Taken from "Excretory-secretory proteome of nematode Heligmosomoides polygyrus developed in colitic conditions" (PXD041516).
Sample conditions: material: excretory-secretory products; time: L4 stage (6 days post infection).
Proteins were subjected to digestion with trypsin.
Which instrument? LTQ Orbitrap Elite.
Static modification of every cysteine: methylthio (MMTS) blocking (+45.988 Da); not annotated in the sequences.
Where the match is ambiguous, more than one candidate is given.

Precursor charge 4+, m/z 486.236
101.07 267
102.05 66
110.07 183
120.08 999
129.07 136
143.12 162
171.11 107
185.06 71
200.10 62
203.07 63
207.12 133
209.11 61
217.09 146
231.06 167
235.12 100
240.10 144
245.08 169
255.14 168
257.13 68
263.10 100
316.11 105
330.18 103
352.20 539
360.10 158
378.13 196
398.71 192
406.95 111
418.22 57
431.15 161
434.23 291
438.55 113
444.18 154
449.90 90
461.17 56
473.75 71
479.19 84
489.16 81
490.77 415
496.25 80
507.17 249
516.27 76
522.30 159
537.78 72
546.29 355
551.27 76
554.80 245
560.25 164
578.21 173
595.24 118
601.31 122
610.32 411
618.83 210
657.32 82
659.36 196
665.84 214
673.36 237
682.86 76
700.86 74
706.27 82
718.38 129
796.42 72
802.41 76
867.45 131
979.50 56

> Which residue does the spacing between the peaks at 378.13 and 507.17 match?
A difference of 129.04 is observed; it matches glutamate (E), residue mass 129.04.

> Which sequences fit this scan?
FN[Deamidated]DEAQQQLAHHGLPHV
Posterior probability: 98%

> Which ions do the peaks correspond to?
ion	m/z
imm. Q	101.07
imm. E	102.05
imm. H	110.07
imm. F	120.08
internal GL-CO	143.12
internal GL	171.11
internal AQ	200.10
internal N[Deamidated]D-CO	203.07
internal N[Deamidated]D	231.06
internal PH	235.12
internal DE	245.08
y2	255.14
internal QQ	257.13
b2	263.10
internal DEA	316.11
y3	352.20
internal N[Deamidated]DE	360.10
b3	378.13
y7++	398.71
y8++	434.23
b4-H2O	489.16
y9++	490.77
b4	507.17
y5	522.30
y10-NH3++	546.29
y10++	554.80
b5	578.21
y11-NH3++	610.32
y11++	618.83
y6	659.36
y12++	682.86
b6	706.27
y13++	718.38
y7	796.42
y8	867.45

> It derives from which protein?
Myoglobin-1 (myb-1, G3C8V8), residues 160 to 176.